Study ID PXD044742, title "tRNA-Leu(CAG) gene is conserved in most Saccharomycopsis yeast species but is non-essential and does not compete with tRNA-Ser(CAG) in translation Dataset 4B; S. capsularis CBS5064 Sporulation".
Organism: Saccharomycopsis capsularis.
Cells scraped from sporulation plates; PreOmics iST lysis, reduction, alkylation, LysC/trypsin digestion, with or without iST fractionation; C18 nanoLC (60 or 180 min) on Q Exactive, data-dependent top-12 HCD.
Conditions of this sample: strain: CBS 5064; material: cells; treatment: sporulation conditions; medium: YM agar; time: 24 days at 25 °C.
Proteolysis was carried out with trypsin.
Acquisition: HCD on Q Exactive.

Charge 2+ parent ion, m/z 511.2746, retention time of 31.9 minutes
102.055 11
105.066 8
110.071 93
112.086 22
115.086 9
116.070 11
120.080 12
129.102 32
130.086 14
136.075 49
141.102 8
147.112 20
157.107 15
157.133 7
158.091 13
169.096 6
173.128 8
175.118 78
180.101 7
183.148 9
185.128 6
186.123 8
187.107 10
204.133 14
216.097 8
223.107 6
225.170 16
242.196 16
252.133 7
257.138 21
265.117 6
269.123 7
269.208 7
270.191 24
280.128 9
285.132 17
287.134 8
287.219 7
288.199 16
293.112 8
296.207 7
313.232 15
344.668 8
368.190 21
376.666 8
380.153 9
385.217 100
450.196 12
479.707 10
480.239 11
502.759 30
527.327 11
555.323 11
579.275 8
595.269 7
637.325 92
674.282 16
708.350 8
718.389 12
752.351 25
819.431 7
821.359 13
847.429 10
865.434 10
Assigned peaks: 102.055: immonium E | 112.086: immonium R-NH3 | 136.075: immonium Y | 157.107: y1-H2O | 158.091: y1-NH3 | 175.118: y1 | 242.196: a2 | 265.117: YE-CO internal | 270.191: b2 | 287.134: y2-NH3 | 293.112: YE internal | 368.190: b3-NH3 | 385.217: b3 | 450.196: y3-NH3 | 502.759: precursor-NH3++ | 527.327: a5 | 555.323: b5 | 637.325: y5 | 718.389: b6 | 752.351: y6 | 819.431: a7 | 847.429: b7 | 865.434: y7
Top candidate: RLN[Deamidated]GIYER [99%]
Modifications: deamidation on N3 | Elemental formula: C44H72N14O14 | Monoisotopic mass: 1020.5352 Da | Precursor error: -0.6 ppm | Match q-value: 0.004 | From protein: Glutathione reductase (DASC09_037590, A0AAV5QPT3) | Residues: 100-107